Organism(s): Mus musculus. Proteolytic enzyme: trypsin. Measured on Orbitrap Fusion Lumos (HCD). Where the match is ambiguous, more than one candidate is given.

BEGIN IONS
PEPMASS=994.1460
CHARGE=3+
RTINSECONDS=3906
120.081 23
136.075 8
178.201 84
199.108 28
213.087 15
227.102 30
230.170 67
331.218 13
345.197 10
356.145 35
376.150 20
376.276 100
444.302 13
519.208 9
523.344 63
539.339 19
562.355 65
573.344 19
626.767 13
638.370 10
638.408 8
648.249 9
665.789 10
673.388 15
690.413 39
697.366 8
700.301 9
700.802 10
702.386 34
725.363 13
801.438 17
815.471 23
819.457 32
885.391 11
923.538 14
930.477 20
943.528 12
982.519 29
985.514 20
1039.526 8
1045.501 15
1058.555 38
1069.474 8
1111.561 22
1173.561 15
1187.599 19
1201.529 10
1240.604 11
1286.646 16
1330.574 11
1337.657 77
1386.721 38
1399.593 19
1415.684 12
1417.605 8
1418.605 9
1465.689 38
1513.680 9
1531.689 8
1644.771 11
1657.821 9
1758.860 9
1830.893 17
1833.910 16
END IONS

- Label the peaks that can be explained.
  376.276 → y1 +K[TMT6plex]
562.355 → y2 +W
690.413 → y3 +Q
819.457 → y4 +E
982.519 → y5 +Y
1111.561 → y6 +E
1240.604 → y7 +E
1337.657 → y8 +P
725.363 → b6
885.391 → b7 +C[Carbamidomethyl]
1201.529 → b11
1330.574 → b12 +E
665.789 → b12++
1417.605 → b13 +S
673.388 → y3-NH3
801.438 → y4-H2O
1039.526 → y16-H2O++
1069.474 → b9-H2O
1399.593 → b13-H2O
700.301 → b13-H2O++
697.366 → a6
356.145 → internal PEE
519.208 → internal PEEY
648.249 → internal PEEYE
120.081 → immonium F
136.075 → immonium Y
230.170 → intact tag
700.802 → b13-H2O++ iso1
1418.605 → b13 iso1

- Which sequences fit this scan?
  FPTLEHC[Carbamidomethyl]TTGGESLLPEEYEQWK[TMT6plex]
Reliability: high, 99%

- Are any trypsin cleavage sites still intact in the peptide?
  It has none.

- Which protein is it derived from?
  Acyl-coenzyme A synthetase ACSM1, mitochondrial (Acsm1, Q91VA0), residues 330 to 352.

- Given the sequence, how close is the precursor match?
  Compared with the calculated m/z (994.1461), the error amounts to -0.1 ppm.